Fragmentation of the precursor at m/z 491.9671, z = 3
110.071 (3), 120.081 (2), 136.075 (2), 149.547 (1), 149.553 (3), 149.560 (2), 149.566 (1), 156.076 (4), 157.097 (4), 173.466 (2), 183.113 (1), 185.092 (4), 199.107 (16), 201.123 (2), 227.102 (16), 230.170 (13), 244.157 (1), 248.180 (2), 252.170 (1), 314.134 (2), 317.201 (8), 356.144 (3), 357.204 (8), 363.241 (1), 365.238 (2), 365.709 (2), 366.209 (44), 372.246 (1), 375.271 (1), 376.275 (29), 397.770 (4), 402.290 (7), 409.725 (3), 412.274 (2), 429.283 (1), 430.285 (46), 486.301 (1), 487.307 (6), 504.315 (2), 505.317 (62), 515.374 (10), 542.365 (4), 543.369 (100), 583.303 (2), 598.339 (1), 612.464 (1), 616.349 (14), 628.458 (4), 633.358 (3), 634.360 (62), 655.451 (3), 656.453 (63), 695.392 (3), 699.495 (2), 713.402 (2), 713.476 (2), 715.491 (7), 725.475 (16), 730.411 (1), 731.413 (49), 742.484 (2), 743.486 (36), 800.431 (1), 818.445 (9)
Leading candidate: (tmt)-SLILSPEEK(tmt) [almost certain, 99%]
Mods: a TMT 6/10/11-plex tag on the N-terminus and a TMT 6/10/11-plex tag on K9
Chemical formula: C61[13C]8H118N12[15N]2O20
Calculated monoisotopic mass: 1472.8856 Da
Precursor error: -4.1 ppm
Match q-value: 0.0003
From protein: Mitochondrial respiratory chain complexes assembly protein rca1-like protein (CTHT_0029080, G0S820)
Organism: Chaetomium thermophilum
Precursor neutral mass: 1472.879 Da
Annotated peaks: 157.097 internal SP-CO, 183.113 internal LS-H2O, 185.092 internal SP, 199.107 internal PE-CO, 201.123 internal LS, 227.102 internal PE, 230.170 tag ion, 244.157 y2-H2O++, 314.134 internal SPE, 317.201 b1+, 356.144 internal PEE, 357.204 y4-H2O++, 366.209 y4++, 376.275 y1+, 402.290 a2+, 409.725 y5++, 412.274 b2-H2O+, 430.285 b2+, 487.307 y2-H2O+, 505.317 y2+, 515.374 a3+, 543.369 b3+, 616.349 y3-H2O+, 628.458 a4+, 634.360 y3+, 656.453 b4+, 713.402 y4-H2O+, 715.491 a5+, 725.475 b5-H2O+, 731.413 y4+, 743.486 b5+, 800.431 y5-H2O+, 818.445 y5+

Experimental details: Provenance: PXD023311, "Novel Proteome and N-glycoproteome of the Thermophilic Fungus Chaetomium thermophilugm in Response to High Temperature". Material from Thermochaetoides thermophila was analysed. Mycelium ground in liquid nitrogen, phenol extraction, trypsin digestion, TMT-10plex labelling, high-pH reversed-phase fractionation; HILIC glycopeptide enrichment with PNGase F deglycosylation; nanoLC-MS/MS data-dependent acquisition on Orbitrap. Conditions of this sample: strain: CGMCC 3.17990; material: mycelium; medium: CCM medium; time: 3 days growth; temperature: 30, 50 and 55 °C mixed in one TMT set; fraction: 1. Proteins were digested with trypsin. The mass spectrometer used was Q Exactive Plus, with HCD as the fragmentation method.